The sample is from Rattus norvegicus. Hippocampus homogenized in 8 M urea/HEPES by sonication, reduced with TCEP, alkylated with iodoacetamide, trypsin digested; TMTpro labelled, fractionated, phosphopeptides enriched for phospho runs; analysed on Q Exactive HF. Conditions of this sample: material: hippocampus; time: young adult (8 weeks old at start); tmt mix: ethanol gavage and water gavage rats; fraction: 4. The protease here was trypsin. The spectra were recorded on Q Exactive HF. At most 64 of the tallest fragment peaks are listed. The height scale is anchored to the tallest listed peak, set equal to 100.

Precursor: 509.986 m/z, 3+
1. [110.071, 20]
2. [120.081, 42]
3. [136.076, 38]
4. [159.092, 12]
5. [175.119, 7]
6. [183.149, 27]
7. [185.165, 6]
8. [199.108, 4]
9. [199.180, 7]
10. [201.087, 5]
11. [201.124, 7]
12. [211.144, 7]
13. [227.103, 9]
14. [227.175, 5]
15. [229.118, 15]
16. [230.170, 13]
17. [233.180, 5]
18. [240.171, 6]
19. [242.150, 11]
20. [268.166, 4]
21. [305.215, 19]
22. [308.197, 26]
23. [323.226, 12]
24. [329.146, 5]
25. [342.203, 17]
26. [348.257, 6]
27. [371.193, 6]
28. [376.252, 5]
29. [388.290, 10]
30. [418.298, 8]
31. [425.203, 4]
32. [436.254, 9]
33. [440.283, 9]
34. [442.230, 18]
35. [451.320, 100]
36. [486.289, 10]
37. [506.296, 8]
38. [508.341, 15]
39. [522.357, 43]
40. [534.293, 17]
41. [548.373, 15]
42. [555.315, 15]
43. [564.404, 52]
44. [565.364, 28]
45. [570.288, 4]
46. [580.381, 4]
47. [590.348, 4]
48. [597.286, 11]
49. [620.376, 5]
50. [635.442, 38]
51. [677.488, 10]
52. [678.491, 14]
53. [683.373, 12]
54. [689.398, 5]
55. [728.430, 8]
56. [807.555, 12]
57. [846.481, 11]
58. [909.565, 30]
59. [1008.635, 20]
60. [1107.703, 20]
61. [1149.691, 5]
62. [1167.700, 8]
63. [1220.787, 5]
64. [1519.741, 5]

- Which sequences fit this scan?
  {"LQEALQPILAK[TMTpro]": "99%"}

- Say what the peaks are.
  y1 (451.32), y2 (522.36), y3 (635.44), b2 (242.15), b3 (371.19), b4 (442.23), b5 (555.32), b6 (683.37), b4-NH3 (425.20), internal QEA (329.15), cleaved tag (305.22)

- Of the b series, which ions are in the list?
  b2, b3, b4, b5 and b6.

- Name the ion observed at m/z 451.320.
  The ion observed at m/z 451.320 is y1. It represents the last residue (K), charge 1+.

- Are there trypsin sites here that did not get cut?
  None were missed.

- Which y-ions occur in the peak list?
  y1, y2 and y3.